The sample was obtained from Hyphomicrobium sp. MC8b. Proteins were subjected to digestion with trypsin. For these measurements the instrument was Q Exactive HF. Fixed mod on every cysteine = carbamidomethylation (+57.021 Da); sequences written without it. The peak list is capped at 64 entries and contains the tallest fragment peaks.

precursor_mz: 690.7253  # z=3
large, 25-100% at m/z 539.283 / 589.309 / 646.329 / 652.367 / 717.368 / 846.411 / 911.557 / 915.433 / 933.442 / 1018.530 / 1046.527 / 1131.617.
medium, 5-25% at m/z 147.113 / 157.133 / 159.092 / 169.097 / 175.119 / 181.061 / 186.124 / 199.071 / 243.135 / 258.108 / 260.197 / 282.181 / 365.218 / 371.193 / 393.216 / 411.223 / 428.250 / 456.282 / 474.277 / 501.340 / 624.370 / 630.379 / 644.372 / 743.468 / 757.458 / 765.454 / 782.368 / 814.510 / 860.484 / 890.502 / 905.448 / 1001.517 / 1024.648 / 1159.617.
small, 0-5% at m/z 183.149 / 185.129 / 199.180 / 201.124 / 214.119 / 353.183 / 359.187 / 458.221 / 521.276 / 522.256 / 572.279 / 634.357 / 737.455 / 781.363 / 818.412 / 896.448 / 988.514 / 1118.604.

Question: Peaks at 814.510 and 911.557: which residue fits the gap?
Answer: gap=97.047; residue=proline (P); residue mass=97.053

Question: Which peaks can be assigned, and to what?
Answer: {"y8": 911.557, "b9-H2O": 915.433, "a10": 1018.530, "b9": 933.442, "b10": 1046.527, "PALEQ internal": 539.283, "b5": 589.309, "PALEQI internal": 652.367, "b8": 846.411, "b7": 717.368, "b6": 646.329, "a11": 1131.617, "PA internal": 169.097, "LEQ internal": 371.193, "y6": 743.468, "y8 2+": 456.282, "PALE internal": 411.223, "IPA internal": 282.181, "a9": 905.448, "b11": 1159.617, "y7": 814.510, "EQ internal": 258.108, "y1": 147.113, "y4": 501.340, "LE internal": 243.135, "y5": 630.379, "y9": 1024.648, "y2": 260.197, "AL-CO internal": 157.133, "SI internal": 201.124, "b7 2+": 359.187, "a8": 818.412, "AL internal": 185.129, "b9-H2O 2+": 458.221, "LEQ-H2O internal": 353.183, "b5-NH3": 572.279}

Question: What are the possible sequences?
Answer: RFGLDGAESIIPALEQIIK
Confidence: 0.99

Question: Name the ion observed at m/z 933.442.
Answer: The ion observed at m/z 933.442 is b9. It represents the first 9 residues (RFGLDGAES), charge 1+.

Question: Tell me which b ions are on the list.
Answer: b5, b6, b7, b8, b9, b10 and b11.